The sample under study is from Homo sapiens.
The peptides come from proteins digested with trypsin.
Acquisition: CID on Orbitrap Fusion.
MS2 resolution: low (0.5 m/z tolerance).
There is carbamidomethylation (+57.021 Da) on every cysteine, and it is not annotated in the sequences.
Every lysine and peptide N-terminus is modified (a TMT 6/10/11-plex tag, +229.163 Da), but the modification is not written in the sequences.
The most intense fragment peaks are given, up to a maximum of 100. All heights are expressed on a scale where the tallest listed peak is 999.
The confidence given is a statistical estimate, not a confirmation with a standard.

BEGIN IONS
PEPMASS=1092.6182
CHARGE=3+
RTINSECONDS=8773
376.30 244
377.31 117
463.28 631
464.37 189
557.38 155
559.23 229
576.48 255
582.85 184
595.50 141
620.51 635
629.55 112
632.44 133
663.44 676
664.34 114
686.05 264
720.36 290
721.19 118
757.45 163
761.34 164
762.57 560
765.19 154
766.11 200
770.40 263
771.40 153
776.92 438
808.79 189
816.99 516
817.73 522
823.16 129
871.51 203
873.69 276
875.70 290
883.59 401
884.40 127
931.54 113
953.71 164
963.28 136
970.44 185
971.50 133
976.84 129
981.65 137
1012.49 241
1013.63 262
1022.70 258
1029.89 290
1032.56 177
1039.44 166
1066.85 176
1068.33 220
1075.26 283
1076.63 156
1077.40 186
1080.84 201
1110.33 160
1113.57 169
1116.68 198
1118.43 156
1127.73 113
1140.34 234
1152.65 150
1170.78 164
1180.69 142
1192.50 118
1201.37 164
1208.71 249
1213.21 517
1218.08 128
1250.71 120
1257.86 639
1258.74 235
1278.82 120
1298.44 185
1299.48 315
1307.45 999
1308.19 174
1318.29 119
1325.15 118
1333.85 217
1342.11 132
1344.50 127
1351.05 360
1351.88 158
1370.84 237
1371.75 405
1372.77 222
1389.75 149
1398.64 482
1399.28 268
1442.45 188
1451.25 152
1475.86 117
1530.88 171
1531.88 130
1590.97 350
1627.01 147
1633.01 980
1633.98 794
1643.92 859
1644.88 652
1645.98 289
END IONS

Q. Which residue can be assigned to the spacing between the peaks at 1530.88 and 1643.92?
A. The observed gap, 113.04, agrees with the residue mass of leucine or isoleucine (L/I), 113.08.

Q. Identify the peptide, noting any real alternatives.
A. IEGQLLETSGLCIPANNTLFIVSISK [firm, 99%]

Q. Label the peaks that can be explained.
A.
376.30 y_1
463.28 y_2
464.37 y_2 M+1
576.48 y_3
663.44 y_4
664.34 y_4 M+1
762.57 y_5
816.99 y_13++
873.69 y_14++
875.70 y_6
883.59 b_6
884.40 b_6 M+1
953.71 y_15++
1022.70 y_7
1127.73 b_19++
1201.37 b_20++
1257.86 b_21++
1298.44 b_22-H2O++
1307.45 b_22++
1333.85 y_10-NH3
1351.05 b_23++ or y_10
1370.84 b_11
1530.88 b_12
1531.88 b_12 M+1
1633.01 y_13
1633.98 y_13 M+1
1643.92 b_13
1644.88 b_13 M+1

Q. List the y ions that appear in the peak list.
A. y1, y2, y3, y4, y5, y6, y7, y13, y14 and y15.

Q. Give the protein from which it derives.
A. Neurofibromin (NF1, P21359), residues 1888 to 1913.

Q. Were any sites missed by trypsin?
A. None.

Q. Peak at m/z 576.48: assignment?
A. What appears at m/z 576.48 is y_3, namely the last 3 residues (ISK), charge 1+.